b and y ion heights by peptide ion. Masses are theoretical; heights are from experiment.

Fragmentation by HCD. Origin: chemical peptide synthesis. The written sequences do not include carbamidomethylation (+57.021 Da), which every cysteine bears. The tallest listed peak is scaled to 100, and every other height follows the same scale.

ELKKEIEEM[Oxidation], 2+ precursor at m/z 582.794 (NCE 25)
166.053 100 y1
243.134 14 b2
295.096 39 y2
371.229 6 b3
424.138 17 y3
435.750 3 b7²⁺
461.731 41 y7²⁺
499.324 10 b4
500.271 19 b8²⁺
518.273 67 y8²⁺
537.222 8 y4
628.366 18 b5
666.265 7 y5
741.451 24 b6
794.360 38 y6
870.493 34 b7
922.455 41 y7
999.536 48 b8

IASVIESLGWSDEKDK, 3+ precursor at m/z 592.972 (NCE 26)
147.113 1 y1
185.128 22 b2
262.140 2 y2
272.160 4 b3
371.229 2 b4
390.235 2 y3
482.722 2 y8²⁺
519.277 2 y4
539.264 1 y9²⁺
582.780 5 y10²⁺
634.304 2 y5
647.302 11 y11²⁺
703.844 33 y12²⁺
721.336 8 y6
753.378 10 y13²⁺
796.894 100 y14²⁺
832.412 52 y15²⁺
907.416 5 y7
964.437 15 y8
1077.521 3 y9
1164.553 6 y10
1293.596 4 y11
1406.680 1 y12

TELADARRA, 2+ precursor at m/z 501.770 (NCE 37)
231.098 100 b2
237.151 83 y4²⁺
246.156 10 y2
294.664 9 y5²⁺
330.183 6 y6²⁺
344.182 14 b3
386.725 57 y7²⁺
402.257 6 y3
415.219 3 b4
451.246 12 y8²⁺
457.246 13 b8²⁺
473.294 17 y4
530.246 3 b5
588.321 8 y5
659.358 8 y6
757.384 3 b7
772.442 6 y7

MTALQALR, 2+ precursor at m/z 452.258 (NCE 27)
175.119 8 y1
233.095 26 b2
244.153 1 y4²⁺
288.203 3 y2
300.695 4 y5²⁺
304.133 11 b3
336.214 1 y6²⁺
359.240 17 y3
386.737 4 y7²⁺
417.217 3 b4
487.299 44 y4
600.383 40 y5
671.420 100 y6
772.468 54 y7

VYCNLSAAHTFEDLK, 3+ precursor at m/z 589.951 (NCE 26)
147.113 3 y1
260.197 16 y2
263.139 15 b2
375.224 2 y3
423.170 4 b3
445.224 1 y7²⁺
516.261 2 y9²⁺
559.777 9 y10²⁺
616.320 5 y11²⁺
650.297 2 b5
651.335 1 y5
673.341 21 y12²⁺
752.383 3 y6
753.356 100 y13²⁺
754.827 4 b13²⁺
834.888 33 y14²⁺
889.441 3 y7
960.479 3 y8
1031.516 3 y9
1118.548 5 y10

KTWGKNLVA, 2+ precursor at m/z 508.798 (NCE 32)
189.123 75 y2
230.150 50 b2
358.198 12 b6²⁺
414.740 100 b7²⁺
416.229 33 b3
464.274 92 b8²⁺
473.251 33 b4
544.345 12 y5
601.346 92 b5
715.389 33 b6
787.446 96 y7
828.473 100 b7
888.494 75 y8

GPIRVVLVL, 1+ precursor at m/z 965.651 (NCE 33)
424.267 93 b4
523.335 62 b5
622.404 40 b6
735.488 83 b7
834.556 100 b8

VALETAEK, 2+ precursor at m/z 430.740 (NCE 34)
147.113 30 y1
171.113 100 b2
276.155 49 y2
284.197 4 b3
345.687 4 y6²⁺
347.193 53 y3
448.240 98 y4
577.283 55 y5
690.367 93 y6
761.404 79 y7

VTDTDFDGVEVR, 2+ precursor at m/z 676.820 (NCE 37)
175.119 23 y1
201.123 22 b2
274.187 43 y2
316.150 4 b3
403.230 12 y3
417.198 2 b4
502.298 4 y4
532.225 1 b5
559.320 100 y5
674.347 33 y6
821.415 51 y7
936.442 27 y8
1037.490 27 y9
1152.517 30 y10
1253.564 10 y11

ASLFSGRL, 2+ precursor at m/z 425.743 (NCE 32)
159.076 9 b2
272.160 1 b3
290.166 2 y5²⁺
345.224 7 y3
432.257 57 y4
579.325 100 y5
692.409 24 y6
779.441 9 y7

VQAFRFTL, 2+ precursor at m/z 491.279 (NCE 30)
132.102 4 y1
228.134 28 b2
233.150 2 y2
299.171 4 b3
375.208 2 b6²⁺
441.745 2 y7²⁺
536.319 4 y4
602.341 1 b5
683.388 16 y5
749.409 2 b6
754.425 100 y6
850.457 2 b7
882.483 15 y7